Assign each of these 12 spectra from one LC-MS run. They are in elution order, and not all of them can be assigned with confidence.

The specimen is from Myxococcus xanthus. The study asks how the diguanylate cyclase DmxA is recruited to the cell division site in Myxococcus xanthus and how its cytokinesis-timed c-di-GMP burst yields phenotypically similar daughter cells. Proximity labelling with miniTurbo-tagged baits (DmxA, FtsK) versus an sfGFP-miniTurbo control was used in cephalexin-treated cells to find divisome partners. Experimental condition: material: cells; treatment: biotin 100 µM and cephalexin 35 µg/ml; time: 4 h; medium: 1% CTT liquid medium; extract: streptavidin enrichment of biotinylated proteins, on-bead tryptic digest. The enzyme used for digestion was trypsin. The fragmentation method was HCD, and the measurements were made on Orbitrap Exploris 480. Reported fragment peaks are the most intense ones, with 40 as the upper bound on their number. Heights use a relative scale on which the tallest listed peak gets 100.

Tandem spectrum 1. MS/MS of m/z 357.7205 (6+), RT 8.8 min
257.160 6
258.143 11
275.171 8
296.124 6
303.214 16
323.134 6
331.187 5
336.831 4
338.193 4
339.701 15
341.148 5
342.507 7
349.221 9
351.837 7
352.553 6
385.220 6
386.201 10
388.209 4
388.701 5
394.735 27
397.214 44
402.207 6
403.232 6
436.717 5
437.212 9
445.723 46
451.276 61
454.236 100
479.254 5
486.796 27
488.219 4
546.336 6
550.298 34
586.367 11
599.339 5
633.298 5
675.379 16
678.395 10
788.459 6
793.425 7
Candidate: unidentified

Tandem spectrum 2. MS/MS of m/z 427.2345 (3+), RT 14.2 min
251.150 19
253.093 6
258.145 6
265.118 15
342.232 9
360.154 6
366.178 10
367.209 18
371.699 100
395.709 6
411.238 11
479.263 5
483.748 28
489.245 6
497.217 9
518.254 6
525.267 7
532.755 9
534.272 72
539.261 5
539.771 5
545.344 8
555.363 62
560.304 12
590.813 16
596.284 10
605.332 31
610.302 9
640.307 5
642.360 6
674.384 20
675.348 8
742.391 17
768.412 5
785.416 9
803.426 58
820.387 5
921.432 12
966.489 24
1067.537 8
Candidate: VITYEERLEK (prob. 0.99)
Modifications: none
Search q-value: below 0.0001
Protein's organism: Myxococcus xanthus
Order taken from the database: R7-K10
What each peak is: y8^2 at 534.272, y6 at 803.426, y7^2 at 483.748, y7 at 966.489, y5 at 674.384, y9^2 at 590.813, y6-H2O at 785.416, y8 at 1067.537, y4 at 545.344, y8-H2O^2 at 525.267, y2-H2O at 258.145

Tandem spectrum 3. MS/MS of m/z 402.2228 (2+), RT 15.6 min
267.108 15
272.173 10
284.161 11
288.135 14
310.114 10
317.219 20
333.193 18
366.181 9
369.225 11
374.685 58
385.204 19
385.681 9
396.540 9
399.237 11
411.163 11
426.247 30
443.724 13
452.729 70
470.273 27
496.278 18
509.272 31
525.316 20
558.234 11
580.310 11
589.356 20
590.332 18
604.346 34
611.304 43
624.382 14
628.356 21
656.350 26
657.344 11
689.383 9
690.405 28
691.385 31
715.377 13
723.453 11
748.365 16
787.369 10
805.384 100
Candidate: AQTWIGK (prob. 0.25) / AQTWLGK (prob. 0.25)
What each peak is (top candidate): y5 at 604.346, y3 at 317.219, y6-NH3 at 715.377, b6 at 657.344
Apparently also in the isolation window: TLEHVVVGPPR (3+), giving y2 at 272.173, y3 at 369.225, y4 at 426.247, y5 at 525.316, b5 at 580.310, y6 at 624.382, y7 at 723.453

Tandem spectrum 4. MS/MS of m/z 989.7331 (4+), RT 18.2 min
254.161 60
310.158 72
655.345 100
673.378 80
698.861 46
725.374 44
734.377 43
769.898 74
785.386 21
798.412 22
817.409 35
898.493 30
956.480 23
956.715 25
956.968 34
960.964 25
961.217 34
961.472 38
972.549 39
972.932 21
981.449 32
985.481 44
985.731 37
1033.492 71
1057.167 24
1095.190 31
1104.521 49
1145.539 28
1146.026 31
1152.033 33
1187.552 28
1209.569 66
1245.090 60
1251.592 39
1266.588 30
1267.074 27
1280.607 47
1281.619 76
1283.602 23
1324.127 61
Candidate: no peptide assigned

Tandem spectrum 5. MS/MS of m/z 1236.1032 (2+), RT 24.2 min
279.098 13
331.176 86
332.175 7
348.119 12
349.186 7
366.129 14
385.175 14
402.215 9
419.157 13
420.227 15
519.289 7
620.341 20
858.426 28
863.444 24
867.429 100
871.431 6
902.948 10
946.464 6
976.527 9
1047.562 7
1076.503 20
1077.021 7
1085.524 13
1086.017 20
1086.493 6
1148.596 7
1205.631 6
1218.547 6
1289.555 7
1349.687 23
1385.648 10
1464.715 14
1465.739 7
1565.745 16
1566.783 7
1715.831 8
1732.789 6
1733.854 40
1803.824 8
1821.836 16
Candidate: unidentified

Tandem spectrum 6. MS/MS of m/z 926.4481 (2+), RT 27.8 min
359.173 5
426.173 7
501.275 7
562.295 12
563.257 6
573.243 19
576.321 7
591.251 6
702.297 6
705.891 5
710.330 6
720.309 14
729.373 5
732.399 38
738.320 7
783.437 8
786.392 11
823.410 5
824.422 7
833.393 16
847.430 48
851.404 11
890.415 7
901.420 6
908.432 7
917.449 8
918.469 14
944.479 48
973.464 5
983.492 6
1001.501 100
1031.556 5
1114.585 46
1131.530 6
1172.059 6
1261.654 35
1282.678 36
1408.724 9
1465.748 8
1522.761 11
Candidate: no confident match
Part of the spectrum fits: GSGGAGGFFLGPNGLGTSAAR (2+), giving y6 at 562.295, b8 at 591.251, y8 at 732.399, b9 at 738.320, b10 at 851.404, b11 at 908.432

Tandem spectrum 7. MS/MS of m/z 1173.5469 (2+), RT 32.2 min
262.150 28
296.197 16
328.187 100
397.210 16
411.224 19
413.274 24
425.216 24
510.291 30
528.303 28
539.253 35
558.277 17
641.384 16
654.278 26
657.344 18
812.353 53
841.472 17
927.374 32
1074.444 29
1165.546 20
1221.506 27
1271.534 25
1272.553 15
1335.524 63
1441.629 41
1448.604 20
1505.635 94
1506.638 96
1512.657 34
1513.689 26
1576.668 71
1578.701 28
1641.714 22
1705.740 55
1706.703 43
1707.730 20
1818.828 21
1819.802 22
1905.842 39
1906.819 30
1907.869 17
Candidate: LVDISLEAGLNM[+15.9949]FDSADNYSR (prob. 0.99)
Modifications: oxidation on M12
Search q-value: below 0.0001
Protein's organism: Myxococcus xanthus
Order taken from the database: L1-D3, S15-A16, S20-R21
What each peak is: b3 at 328.187, y13 isotope at 1506.638, y13 at 1505.635, y14 at 1576.668, y11 at 1335.524, y15 at 1705.740, y7 at 812.353, y13-CH4SO at 1441.629, y17 at 1905.842, y4 at 539.253, y8 at 927.374, b5-H2O at 510.291, y9 at 1074.444, b5 at 528.303, y2 at 262.150, y10 at 1221.506, y5 at 654.278, y11-CH4SO at 1271.534, y3 at 425.216, y15-CH4SO at 1641.714, y16 at 1818.828, y12 at 1448.604, b8 at 841.472, b6 at 641.384

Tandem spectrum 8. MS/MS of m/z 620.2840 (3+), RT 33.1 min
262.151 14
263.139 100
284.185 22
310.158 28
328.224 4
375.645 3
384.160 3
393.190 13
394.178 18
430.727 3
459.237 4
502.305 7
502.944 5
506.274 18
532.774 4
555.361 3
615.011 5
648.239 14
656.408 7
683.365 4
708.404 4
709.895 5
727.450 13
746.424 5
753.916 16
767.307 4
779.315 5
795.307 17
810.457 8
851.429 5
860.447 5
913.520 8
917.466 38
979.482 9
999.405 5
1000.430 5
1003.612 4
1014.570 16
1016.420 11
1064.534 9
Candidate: unassigned

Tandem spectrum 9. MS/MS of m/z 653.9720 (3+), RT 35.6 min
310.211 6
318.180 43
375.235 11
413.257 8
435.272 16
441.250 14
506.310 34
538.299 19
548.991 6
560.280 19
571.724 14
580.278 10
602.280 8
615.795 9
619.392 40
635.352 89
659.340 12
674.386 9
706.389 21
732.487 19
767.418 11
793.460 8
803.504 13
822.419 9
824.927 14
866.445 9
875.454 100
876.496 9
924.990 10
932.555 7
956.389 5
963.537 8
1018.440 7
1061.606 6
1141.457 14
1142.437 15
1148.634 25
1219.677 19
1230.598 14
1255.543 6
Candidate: not identified

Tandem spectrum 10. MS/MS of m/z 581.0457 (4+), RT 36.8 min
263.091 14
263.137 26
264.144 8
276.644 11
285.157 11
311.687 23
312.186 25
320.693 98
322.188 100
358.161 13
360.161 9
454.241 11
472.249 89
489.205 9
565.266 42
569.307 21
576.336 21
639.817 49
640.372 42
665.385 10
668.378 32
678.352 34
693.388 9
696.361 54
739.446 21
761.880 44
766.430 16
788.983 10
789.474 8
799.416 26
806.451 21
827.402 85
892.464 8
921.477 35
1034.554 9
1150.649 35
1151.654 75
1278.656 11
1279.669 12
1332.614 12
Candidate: AGTKNPVMMLDEIDKLGADFR (prob. 0.99)
Modifications: none
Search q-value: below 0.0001
Order taken from the database: A1-N5, D11-E12, G17-D19, F20-R21
What each peak is: y2 at 322.188, b5 at 472.249, y14^2 at 827.402, y12^2 at 696.361, y11^2 at 639.817, y13^2 at 761.880, y5 at 565.266, y8 at 921.477, y6 at 678.352, b7 at 668.378, b8 at 799.416, y7 at 806.451, b6 at 569.307, int(LDE) at 358.161, y11 isotope at 1279.669, b6^2 at 285.157, b5-H2O at 454.241, y11 at 1278.656, b6-NH3^2 at 276.644, int(MLD) at 360.161, y9 at 1034.554

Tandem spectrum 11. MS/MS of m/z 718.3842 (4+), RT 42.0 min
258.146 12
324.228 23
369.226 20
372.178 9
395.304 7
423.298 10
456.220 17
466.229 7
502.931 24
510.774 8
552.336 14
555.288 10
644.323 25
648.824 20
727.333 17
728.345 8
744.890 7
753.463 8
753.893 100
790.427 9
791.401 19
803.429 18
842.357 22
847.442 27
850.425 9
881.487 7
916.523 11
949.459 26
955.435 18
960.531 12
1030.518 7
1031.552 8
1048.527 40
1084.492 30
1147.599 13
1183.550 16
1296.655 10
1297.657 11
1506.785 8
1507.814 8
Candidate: none found

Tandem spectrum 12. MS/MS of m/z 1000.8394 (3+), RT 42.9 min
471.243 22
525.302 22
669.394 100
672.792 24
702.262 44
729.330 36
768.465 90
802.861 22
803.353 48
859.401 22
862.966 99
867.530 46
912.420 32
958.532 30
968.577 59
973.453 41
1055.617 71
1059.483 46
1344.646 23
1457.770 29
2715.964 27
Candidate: RDDAEDPIFSDTLELDLSTVVPSLAGPK (prob. 0.45) / RDDAEDPLFSDTLELDLSTVVPSLAGPK (prob. 0.45)
What each peak is (top candidate): y7 at 669.394, y8 at 768.465, y11 at 1055.617, y10 at 968.577, b9 at 1059.483, y9 at 867.530, b6 at 702.262, b17^2 at 973.453, b13-H2O^2 at 729.330, b8 at 912.420, b12-H2O^2 at 672.792, b15^2 at 859.401, int(LELD) at 471.243, b14^2 at 802.861